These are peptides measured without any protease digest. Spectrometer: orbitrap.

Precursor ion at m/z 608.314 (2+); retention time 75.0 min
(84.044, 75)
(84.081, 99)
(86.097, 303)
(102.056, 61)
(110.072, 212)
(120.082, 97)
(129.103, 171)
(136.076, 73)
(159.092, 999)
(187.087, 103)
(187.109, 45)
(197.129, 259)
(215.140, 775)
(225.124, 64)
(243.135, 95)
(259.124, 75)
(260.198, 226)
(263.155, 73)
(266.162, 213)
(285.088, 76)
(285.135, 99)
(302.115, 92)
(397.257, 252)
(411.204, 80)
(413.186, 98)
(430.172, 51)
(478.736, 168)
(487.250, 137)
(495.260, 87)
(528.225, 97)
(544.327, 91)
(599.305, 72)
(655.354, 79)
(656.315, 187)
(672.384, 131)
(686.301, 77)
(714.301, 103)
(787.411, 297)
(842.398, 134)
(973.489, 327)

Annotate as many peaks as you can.
y2 +KL	260.20
y3 +H	397.26
y4 +F	544.33
y5 +Q	672.38
y6 +D	787.41
y7 +W	973.49
y7++	487.25
b2 +EL	243.14
y5-NH3	655.35
y7-NH3++	478.74
b2-H2O	225.12
b3-H2O	411.20
a1	102.06
a2	215.14
prec-H2O++	599.31
HK internal	266.16
FH internal	285.14
WD internal	302.12
WDQ internal	430.17
DQFH internal	528.23
E-H2O immonium	84.04
K-NH3 immonium	84.08
L/I immonium	86.10
H immonium	110.07
F immonium	120.08
W immonium	159.09

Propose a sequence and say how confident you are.
ELWDQFHKL
Probability correct: 0.99

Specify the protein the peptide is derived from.
T-box transcription factor TBX2 (TBX2, Q13207), residues 113 to 121.